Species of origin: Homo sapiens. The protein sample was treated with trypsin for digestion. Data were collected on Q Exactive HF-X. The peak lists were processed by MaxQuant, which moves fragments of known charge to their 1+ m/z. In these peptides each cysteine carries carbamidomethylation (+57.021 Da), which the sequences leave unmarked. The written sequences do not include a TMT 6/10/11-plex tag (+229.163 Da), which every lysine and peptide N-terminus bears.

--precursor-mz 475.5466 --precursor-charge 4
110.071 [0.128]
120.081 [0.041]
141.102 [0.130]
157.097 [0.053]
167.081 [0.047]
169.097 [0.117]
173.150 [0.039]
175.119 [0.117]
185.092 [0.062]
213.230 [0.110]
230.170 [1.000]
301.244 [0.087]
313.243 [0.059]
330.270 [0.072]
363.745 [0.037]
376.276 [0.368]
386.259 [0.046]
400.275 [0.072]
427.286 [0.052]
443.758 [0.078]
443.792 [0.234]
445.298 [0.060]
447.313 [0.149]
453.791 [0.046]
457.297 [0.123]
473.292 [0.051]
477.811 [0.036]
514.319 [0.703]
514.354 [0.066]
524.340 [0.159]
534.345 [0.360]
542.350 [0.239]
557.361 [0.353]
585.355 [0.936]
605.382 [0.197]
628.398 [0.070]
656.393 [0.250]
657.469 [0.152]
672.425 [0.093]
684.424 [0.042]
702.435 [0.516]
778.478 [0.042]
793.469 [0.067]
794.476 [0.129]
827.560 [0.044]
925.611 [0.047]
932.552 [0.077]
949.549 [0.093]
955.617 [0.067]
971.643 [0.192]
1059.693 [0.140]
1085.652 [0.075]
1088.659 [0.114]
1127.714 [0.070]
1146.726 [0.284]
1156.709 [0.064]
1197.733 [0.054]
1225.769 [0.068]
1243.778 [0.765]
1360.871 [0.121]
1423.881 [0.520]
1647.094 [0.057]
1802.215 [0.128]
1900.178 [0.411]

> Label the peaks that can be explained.
376.28 [y1 +K], 447.31 [y2 +A], 534.35 [y3 +S], 605.38 [y4 +A], 702.44 [y5 +P], 1059.69 [y6 +K], 1146.73 [y7 +S], 1243.78 [y8 +P], 400.28 [b2 +VA], 457.30 [b3 +G], 514.32 [b4 +G], 585.36 [b5 +A], 656.39 [b6 +A], 1197.73 [b9 +PSK], 684.42 [y5-H2O], 1225.77 [y8-H2O], 301.24 [a1], 557.36 [a5], 628.40 [a6], 141.10 [internal AP-CO], 157.10 [internal PS-CO], 167.08 [internal PS-H2O], 169.10 [internal AP], 185.09 [internal PS], 427.29 [internal SK-H2O], 445.30 [internal SK], 524.34 [internal PSK-H2O], 542.35 [internal PSK], 230.17 [cleaved tag]

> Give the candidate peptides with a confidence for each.
  VAGGAAPSKPASAK (99%)

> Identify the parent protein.
Nucleolar and coiled-body phosphoprotein 1 (NOLC1, Q14978), residues 497 to 510.

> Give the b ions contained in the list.
b2, b3, b4, b5, b6 and b9.

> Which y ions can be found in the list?
y1, y2, y3, y4, y5, y6, y7 and y8.

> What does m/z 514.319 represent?
m/z 514.319 corresponds to b4, i.e. the first 4 residues (VAGG), charge 1+.